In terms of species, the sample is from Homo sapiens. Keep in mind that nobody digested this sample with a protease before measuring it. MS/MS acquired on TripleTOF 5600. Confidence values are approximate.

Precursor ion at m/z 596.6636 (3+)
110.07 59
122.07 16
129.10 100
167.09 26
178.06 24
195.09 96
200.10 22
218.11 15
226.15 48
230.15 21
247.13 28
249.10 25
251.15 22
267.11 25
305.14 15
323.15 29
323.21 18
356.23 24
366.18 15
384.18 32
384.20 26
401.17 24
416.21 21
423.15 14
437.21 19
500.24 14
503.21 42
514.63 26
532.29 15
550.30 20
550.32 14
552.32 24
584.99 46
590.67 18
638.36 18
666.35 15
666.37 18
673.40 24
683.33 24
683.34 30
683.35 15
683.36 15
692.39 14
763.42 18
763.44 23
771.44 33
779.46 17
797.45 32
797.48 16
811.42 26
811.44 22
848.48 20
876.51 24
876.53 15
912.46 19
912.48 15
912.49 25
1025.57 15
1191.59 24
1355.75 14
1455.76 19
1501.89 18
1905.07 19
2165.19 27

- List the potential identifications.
  GHGAKVAAALTKAVEHLD - high, 99%

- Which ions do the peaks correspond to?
  110.07 → imm. H
167.09 → a2
195.09 → b2
247.13 → y2
305.14 → b4-18
323.15 → b4
356.23 → int(GAKV)
366.18 → y3-18
384.18 → y3
437.21 → int(AVEH)
532.29 → b6-18
550.30 → b6
590.67 → precursor-18^3
683.34 → y6
692.39 → b8
763.42 → b9
771.44 → b16^2
797.45 → y16^2
811.44 → y7
876.51 → b10
912.48 → y8
1025.57 → y9

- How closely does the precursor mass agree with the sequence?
  The calculated m/z is 596.6636, so the error is 0.0 ppm.

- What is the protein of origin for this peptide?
  Hemoglobin subunit alpha (HBA, P01966, Bos taurus), residues 58 to 75.